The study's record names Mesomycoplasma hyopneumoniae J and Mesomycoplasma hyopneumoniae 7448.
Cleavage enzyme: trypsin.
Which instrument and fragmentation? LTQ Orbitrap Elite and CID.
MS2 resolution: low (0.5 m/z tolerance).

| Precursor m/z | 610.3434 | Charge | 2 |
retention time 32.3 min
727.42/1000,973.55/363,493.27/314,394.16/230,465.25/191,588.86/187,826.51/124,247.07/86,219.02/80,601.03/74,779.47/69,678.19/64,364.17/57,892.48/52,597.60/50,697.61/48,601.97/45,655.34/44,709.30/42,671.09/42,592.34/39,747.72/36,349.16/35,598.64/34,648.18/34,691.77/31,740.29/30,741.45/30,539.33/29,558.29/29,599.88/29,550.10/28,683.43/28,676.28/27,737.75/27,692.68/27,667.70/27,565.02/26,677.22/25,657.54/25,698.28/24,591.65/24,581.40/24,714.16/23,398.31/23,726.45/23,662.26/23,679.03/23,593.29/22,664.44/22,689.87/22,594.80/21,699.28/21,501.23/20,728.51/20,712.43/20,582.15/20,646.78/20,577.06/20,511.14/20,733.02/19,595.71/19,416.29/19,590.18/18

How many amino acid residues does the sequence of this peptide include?
It has 11 residues.

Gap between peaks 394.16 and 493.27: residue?
They sit 99.11 apart, and that matches valine (V) (residue mass 99.07).

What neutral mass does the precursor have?
1218.672 Da = 2 × (m/z − 1.00728).

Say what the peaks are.
y7 = 727.42, y9 = 973.55, b4 = 493.27, b3 = 394.16, a4 = 465.25, y8 = 826.51, b2 = 247.07, y7-H2O = 709.30, y5 = 501.23, y7+i = 728.51

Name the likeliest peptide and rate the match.
FVFVPEGPISK
Probability correct: 0.99

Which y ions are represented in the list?
y5, y7, y8 and y9.

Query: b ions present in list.
b2, b3 and b4.

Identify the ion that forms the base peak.
At m/z 727.42 the ion is y7, which denotes the last 7 residues (PEGPISK), charge 1+.